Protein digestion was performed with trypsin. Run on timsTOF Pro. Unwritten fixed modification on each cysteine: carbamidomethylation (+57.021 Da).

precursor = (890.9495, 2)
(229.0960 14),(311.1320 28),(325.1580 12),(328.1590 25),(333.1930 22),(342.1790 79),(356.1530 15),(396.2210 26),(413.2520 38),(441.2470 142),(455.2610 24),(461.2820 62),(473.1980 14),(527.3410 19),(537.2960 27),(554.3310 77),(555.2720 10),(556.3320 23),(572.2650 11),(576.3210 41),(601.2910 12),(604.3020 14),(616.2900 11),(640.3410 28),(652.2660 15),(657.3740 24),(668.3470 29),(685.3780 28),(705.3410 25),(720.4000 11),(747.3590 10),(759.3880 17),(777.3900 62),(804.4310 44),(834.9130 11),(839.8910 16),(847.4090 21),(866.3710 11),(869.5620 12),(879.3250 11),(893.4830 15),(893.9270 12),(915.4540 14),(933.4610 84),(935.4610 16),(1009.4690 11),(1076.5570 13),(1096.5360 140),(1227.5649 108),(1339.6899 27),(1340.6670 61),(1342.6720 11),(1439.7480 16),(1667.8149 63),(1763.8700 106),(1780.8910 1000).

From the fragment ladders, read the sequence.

Precursor m/z = 890.9495, charge = 2+, neutral mass = 1779.884 Da.

We read the y series from the C-terminus, starting from water plus a proton (19.018):
y2 333.1930: +314.1752 = a gap that fits K + W (order open)
y3 461.2820: +128.0890 = K
y4 576.3210: +115.0390 = D
y6 804.4310: +228.1100 = a gap that fits D + L/I, or E + V, or M + P (order open)
y7 933.4610: +129.0300 = E
y8 1096.5360: +163.0750 = Y
y9 1227.5649: +131.0289 = M
y10 1340.6670: +113.1021 = L/I
y11 1439.7480: +99.0810 = V
y13 1667.8149: +228.0669 = a gap consistent with N + N
Intact peptide (MH+) less the final y ion: 113.08 = L/I

b ions in order from the N-terminus, measured from a proton (1.007):
b 342.1790: +341.1717 = a gap that this step does not resolve
b 441.2470: +99.0680 = V
b 554.3310: +113.0840 = L/I
b 685.3780: +131.0470 = M
b 1076.5570: +391.1790 = a gap that this step does not resolve

Joining the ladders at b 1076.5570 and y 804.4310: 99.09 = V
Joining the ladders at b 1076.5570 and y 576.3210: 129.02 = E

Together the steps give L{228.0669}VLMYEVEDK{314.1752}, with each open stretch written as its mass. L = Leu or Ile.

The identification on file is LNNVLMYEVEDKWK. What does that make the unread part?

228.0669: NN, 228.086 by calculation
314.1752: WK, 314.174 by calculation
Peptide mass: 1779.887 Da (calculated).

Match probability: 99%
Peaks accounted for: y2 (333.1930) | b3 (342.1790) | a4 (413.2520) | b4 (441.2470) | y3 (461.2820) | b5-NH3 (537.2960) | b5 (554.3310) | y4 (576.3210) | a6 (657.3740) | b6-NH3 (668.3470) | b6 (685.3780) | y12++ (777.3900) | y6 (804.4310) | y7-H2O (915.4540) | y7 (933.4610) | b9 (1076.5570) | y8 (1096.5360) | y9 (1227.5649) | y10 (1340.6670) | y11 (1439.7480) | y13 (1667.8149) | parent (1780.8910)